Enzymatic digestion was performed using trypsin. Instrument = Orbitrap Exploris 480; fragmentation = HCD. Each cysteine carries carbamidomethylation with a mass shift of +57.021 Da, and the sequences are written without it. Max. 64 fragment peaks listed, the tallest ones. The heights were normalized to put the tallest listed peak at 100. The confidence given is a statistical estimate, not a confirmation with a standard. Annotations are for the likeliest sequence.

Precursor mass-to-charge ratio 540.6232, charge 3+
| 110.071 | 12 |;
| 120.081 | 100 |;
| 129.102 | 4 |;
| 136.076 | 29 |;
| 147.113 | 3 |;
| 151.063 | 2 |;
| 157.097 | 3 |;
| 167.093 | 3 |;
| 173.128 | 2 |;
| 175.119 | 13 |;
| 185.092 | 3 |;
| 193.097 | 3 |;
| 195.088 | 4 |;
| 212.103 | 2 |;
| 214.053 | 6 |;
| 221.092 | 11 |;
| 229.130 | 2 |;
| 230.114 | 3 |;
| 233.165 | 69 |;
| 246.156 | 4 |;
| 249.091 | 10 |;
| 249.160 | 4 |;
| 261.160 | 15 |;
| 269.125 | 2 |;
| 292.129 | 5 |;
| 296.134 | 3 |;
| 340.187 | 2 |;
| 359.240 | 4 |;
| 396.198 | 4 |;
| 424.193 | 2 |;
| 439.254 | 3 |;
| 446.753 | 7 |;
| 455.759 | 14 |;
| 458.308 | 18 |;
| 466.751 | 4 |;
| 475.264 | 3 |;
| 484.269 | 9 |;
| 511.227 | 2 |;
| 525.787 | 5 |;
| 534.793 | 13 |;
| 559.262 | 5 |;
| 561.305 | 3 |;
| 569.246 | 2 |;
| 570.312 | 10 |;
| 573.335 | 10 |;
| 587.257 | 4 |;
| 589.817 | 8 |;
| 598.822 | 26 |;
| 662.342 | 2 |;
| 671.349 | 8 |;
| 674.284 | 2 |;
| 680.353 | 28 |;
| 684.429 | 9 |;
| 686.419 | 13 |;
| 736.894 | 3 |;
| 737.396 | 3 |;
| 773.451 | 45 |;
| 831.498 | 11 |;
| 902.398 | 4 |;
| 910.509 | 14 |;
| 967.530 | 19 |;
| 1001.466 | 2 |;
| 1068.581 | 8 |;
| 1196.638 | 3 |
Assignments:
imm. H 110.071
imm. F 120.081
imm. Y 136.076
GH-CO internal 167.093
y1 175.119
YG-CO internal 193.097
GH internal 195.088
GAT-H2O internal 212.103
YG internal 221.092
y2-NH3 229.130
GAT internal 230.114
a2 233.165
y2 246.156
b2 261.160
YGA internal 292.129
TGH internal 296.134
y3 359.240
y8-H2O++ 446.753
y8++ 455.759
y4 458.308
y9-H2O++ 475.264
y9++ 484.269
y10-H2O++ 525.787
y10++ 534.793
y11-H2O++ 561.305
y11++ 570.312
y5 573.335
y12-H2O++ 589.817
y12++ 598.822
y13-H2O++ 671.349
y13++ 680.353
y6 686.419
y14++ 736.894
y14++ iso1 737.396
y7 773.451
y8 910.509
y9 967.530
y10 1068.581
y12 1196.638
Candidate peptides: {"FLYGATGHSLDVLAR": 0.99}
Mods: none
Calculated mass: 1618.8467 Da
Precursor mass error: +0.6 ppm
Share of listed intensity explained: 85%
Bonds covered: 14 of 14
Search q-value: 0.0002
Measured neutral mass: 1618.848 Da
Stretches of unproven order: none